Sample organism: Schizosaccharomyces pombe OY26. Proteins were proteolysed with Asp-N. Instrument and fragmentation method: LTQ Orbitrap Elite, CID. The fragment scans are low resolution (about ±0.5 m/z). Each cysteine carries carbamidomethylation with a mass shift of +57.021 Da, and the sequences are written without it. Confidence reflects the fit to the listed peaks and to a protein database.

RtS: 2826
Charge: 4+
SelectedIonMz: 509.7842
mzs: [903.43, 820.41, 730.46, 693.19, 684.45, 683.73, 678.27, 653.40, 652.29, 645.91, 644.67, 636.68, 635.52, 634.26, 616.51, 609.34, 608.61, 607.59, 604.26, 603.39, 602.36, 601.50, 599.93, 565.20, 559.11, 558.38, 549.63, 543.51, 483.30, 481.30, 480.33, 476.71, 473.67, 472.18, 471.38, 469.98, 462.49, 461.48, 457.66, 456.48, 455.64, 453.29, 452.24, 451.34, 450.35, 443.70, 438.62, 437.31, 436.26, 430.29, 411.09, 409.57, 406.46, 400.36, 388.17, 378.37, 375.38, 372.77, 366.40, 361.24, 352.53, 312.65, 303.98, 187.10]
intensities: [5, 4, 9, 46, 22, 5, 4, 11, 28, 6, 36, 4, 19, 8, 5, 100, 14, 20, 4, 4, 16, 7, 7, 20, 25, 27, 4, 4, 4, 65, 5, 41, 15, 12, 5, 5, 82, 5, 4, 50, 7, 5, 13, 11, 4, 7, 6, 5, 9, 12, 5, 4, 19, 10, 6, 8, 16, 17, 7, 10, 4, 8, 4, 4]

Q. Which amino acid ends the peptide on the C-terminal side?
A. Arginine, R.

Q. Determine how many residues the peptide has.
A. The peptide has 19 residues.

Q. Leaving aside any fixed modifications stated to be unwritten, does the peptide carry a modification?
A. Modifications to report: none.

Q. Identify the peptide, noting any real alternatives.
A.
1. DTKSGYPATLGSKKITNVR (99%)

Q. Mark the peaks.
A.
372.77: y10+++
375.38: b7++
388.17: y3
406.46: y11+++
436.26: b13+++
452.24: b9-H2O++
462.49: y13+++
472.18: b5-NH3 or y4-NH3
558.38: y10++
602.36: y5
603.39: y5 isotope
607.59: y17+++
609.34: y11++
634.26: b6-H2O
644.67: y12++
652.29: b6
653.40: b6 isotope
693.19: y13++
730.46: y6
820.41: b8
903.43: b9-H2O

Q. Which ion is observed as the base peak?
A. The annotation at m/z 609.34 is y11++, which stands for the last 11 residues (TLGSKKITNVR), charge 2+.

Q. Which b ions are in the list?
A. b6, b7, b8 and b13.

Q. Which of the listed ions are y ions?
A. y3, y5, y6, y10, y11, y12, y13 and y17.

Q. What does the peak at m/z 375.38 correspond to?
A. That peak, m/z 375.38, is b7++: the first 7 residues (DTKSGYP), charge 2+.